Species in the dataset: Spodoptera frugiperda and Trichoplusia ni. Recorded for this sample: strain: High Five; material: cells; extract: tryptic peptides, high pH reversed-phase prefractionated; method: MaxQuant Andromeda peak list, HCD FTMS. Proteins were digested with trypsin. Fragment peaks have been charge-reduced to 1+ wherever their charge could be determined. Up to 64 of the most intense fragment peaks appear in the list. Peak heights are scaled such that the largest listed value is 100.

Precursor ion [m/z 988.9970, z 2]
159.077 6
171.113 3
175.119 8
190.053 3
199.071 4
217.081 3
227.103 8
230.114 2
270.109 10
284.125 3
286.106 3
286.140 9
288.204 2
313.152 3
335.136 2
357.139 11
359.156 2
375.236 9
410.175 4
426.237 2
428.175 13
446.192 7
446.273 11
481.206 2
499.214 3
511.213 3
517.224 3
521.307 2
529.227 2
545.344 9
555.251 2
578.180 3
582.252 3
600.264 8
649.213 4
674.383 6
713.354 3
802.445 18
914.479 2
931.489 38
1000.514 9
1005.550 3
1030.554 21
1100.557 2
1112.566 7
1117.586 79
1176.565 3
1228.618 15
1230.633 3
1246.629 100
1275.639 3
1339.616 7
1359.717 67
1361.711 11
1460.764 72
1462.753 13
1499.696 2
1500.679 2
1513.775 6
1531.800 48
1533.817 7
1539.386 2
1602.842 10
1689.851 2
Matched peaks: [(175.12, "y1+ +R"), (288.20, "y2+ +L"), (375.24, "y3+ +S"), (446.27, "y4+ +A"), (545.34, "y5+ +V"), (674.38, "y6+ +E"), (802.45, "y7+ +Q"), (931.49, "y8+ +E"), (1030.55, "y9+ +V"), (1117.59, "y10+ +S"), (1246.63, "y11+ +E"), (1359.72, "y12+ +L"), (1460.76, "y13+ +T"), (1531.80, "y14+ +A"), (1602.84, "y15+ +A"), (1689.85, "y16+ +S"), (159.08, "b2+ +AS"), (446.19, "b5+ +ESA"), (517.22, "b6+ +A"), (1100.56, "y10-NH3+"), (1228.62, "y11-H2O+"), (1513.78, "y14-H2O+"), (270.11, "b3-H2O+"), (357.14, "b4-H2O+"), (428.18, "b5-H2O+"), (499.21, "b6-H2O+"), (600.26, "b7-H2O+"), (713.35, "b8-H2O+"), (171.11, "internal-VA"), (199.07, "internal-SE-H2O"), (217.08, "internal-SE"), (230.11, "internal-SAA"), (359.16, "internal-ESAA")]
Best hit: ASESAATLESVEQEVASLR - 90%
Mods: none | Molecular formula: C81H137N23O34 | Theoretical neutral mass: 1975.9698 Da | Bond coverage: 17 of 18 | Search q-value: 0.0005 | From protein: ADP-ribosylation factor GTPase-activating protein 3 (LOC113500324, A0A7E5W8B3) | Residues: 238-256 | Neutral mass: 1975.979 Da | Order not fixed by the main ion series: A1-S2